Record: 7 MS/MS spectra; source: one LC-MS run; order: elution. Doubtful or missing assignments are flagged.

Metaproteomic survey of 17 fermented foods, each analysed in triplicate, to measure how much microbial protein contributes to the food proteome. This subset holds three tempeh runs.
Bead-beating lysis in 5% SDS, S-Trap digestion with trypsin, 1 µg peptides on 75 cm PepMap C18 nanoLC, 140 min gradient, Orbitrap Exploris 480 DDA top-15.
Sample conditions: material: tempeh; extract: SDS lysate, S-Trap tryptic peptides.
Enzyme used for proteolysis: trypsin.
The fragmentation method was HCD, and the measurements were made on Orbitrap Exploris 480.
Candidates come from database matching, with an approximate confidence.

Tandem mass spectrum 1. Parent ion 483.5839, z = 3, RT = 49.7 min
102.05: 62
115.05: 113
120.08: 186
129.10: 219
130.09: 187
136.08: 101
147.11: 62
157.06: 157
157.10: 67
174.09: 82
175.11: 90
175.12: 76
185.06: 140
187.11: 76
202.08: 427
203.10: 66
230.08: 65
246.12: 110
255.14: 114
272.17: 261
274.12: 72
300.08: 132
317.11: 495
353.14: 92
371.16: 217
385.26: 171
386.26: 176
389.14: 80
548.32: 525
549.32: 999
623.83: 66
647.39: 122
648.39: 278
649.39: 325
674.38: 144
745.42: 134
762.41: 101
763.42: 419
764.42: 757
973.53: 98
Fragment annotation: y1 (147.11), y6 (674.38), y7 (745.42), y9 (973.53), y11 2+ (623.83), b2 (203.10), y1-H2O (129.10), y1-NH3 (130.09), a2 (175.11)
Ranked matches:
  TTSWDLAN(deam)NKVAK, probability 45%
  TTSWDLANN(deam)KVAK, probability 40%
The fragments leave the site open.

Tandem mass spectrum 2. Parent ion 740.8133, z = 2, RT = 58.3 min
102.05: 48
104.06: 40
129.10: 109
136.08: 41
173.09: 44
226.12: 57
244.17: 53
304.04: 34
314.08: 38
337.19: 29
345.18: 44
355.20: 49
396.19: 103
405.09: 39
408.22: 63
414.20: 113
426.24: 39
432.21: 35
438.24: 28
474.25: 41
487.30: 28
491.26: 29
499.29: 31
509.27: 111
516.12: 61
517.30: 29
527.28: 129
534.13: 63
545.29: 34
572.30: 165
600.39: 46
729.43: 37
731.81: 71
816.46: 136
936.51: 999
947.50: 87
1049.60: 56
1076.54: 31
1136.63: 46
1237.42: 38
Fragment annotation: y2 (244.17), y4 (487.30), y5 (600.39), y6 (729.43), y7 (816.46), y8 (947.50), y8 2+ (474.25), y9 (1076.54), b2 (304.04), b3 (405.09), b4 (534.13), y1-H2O (129.10), b4-H2O (516.12), p-H2O 2+ (731.81), imm(E) (102.05)
Ranked matches:
  C(pyrocam)C(cam)TEMSELRSPK, probability 90%
Mass error: -2.4 ppm

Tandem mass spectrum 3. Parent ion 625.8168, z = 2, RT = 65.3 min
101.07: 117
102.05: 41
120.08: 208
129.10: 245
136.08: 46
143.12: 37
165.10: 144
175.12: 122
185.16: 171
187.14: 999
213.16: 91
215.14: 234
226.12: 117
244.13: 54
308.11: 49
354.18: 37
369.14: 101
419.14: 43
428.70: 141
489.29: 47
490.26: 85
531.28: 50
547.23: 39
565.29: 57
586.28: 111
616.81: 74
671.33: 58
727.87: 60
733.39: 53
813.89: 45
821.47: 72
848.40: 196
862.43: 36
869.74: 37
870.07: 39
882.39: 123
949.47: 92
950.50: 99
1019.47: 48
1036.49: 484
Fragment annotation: y4 (490.26), y6 (733.39), y7 (862.43), y8 (949.47), y9 (1036.49), b2 (215.14), y9-NH3 (1019.47), a2 (187.14), p-H2O 2+ (616.81), int DK (244.13), int SSED (419.14), imm(E) (102.05), imm(F) (120.08)
Ranked matches:
  TISSEDKPFNL, probability 99%
Mass error: +0.0 ppm

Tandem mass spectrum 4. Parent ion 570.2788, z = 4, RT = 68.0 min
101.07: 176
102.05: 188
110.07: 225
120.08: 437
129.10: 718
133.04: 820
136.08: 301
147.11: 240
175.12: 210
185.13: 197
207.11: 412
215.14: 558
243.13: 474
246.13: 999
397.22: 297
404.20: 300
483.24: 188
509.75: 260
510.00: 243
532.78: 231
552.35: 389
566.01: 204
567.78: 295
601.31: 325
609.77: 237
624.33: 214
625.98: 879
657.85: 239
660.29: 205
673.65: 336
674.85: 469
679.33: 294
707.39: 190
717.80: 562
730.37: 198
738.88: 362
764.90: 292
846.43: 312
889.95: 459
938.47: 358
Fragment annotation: y1 (175.12), y6 2+ (397.22), y8 2+ (483.24), y9 2+ (532.78), y10 2+ (601.31), y11 2+ (657.85), y12 2+ (707.39), y13 2+ (764.90), y14 2+ (846.43), y15 2+ (889.95), y16 2+ (938.47), y16 3+ (625.98), y17 3+ (679.33), y17 4+ (509.75), b2 (243.13), a2 (215.14), imm(E) (102.05), imm(H) (110.07), imm(C(cam)) (133.04), imm(Y) (136.08), y17 4+ 13C (510.00)
Ranked matches:
  IEC(cam)PSYDVIHVGN(deam)GYEIRR, probability 95%
Mass error: +0.6 ppm

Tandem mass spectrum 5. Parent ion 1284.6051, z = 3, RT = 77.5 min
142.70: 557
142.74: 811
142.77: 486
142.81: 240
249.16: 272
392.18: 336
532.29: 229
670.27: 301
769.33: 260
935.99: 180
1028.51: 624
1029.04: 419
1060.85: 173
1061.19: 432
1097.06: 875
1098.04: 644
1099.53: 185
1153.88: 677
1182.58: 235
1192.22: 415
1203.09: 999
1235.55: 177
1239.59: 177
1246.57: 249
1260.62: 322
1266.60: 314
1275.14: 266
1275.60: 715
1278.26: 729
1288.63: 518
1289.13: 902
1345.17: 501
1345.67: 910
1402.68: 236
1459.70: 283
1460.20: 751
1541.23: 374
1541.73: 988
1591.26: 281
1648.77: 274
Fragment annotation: y4 (532.29), y19 2+ (1028.51), y20 2+ (1097.06), y22 2+ (1203.09), y24 2+ (1288.63), y25 2+ (1345.17), y26 2+ (1402.68), y27 2+ (1459.70), y28 2+ (1541.23), b3 (392.18), b5 (670.27), b6 (769.33), b29 2+ (1591.26), a2 (249.16), p-NH3 3+ (1278.26), y24 2+ 13C (1289.13), y25 2+ 13C (1345.67), y27 2+ 13C (1460.20), y28 2+ 13C (1541.73)
Ranked matches:
  IYDYDVYNDLGNPDHGENFARPILGGSSTHPYPR isolated at M+2, probability 60%
  IYDYDVYN(deam)DLGNPDHGENFARPILGGSSTHPYPR isolated at M+1, probability 25%
  IYDYDVYNDLGN(deam)PDHGENFARPILGGSSTHPYPR isolated at M+1, probability 5%
The 1 Da shift has two readings: isotope or deamidation.

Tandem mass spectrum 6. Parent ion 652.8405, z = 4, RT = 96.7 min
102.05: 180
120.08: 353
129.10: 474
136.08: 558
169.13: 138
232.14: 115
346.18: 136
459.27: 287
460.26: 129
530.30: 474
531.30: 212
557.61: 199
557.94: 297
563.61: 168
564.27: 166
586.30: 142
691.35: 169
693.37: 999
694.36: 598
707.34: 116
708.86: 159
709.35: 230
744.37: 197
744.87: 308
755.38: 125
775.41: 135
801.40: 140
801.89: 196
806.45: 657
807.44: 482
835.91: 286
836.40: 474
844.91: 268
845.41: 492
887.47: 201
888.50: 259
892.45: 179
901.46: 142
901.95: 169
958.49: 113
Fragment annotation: y2 (232.14), y3 (346.18), y4 (459.27), y5 (530.30), y6 (693.37), y7 (806.45), b6 (691.35), b12 2+ (709.35), b13 2+ (744.87), b14 2+ (801.89), b15 2+ (845.41), b16 2+ (901.95), b17 2+ (958.49), b10-H2O 2+ (586.30), b15-H2O 2+ (836.40), imm(F) (120.08), imm(Y) (136.08)
Ranked matches:
  KNAMFVPHYTLN(deam)ANSIIYALNGR, probability 45%
  KNAMFVPHYTLNAN(deam)SIIYALNGR, probability 30%
  KN(deam)AMFVPHYTLNANSIIYALNGR, probability 5%
  none of these, probability 20%
The fragments leave the site open.

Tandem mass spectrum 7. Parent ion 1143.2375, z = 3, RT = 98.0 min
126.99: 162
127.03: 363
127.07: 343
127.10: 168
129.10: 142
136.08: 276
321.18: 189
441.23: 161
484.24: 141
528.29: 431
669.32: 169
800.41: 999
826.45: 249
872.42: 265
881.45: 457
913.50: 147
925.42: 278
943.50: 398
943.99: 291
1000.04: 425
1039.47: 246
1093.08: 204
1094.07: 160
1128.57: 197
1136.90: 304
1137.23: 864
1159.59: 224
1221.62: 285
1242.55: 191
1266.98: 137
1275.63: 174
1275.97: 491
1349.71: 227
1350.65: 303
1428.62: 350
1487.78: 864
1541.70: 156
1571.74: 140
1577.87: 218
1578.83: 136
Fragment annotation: y3 (321.18), y4 (484.24), y10 (1242.55), y11 (1428.62), y12 (1541.70), y15 2+ (925.42), y17 2+ (1039.47), y23 2+ (1350.65), b7 (826.45), b14 (1577.87), b17 2+ (943.50), b18 2+ (1000.04), b19 2+ (1093.08), y1-H2O (129.10), p-H2O 3+ (1136.90), p-NH3 3+ (1137.23), imm(Y) (136.08)
Ranked matches:
  RTPLMQVPVLVDLN(deam)GNHLWVNC(cam)EQQYSSK isolated at M+1, probability 85%
  none of these, probability 15%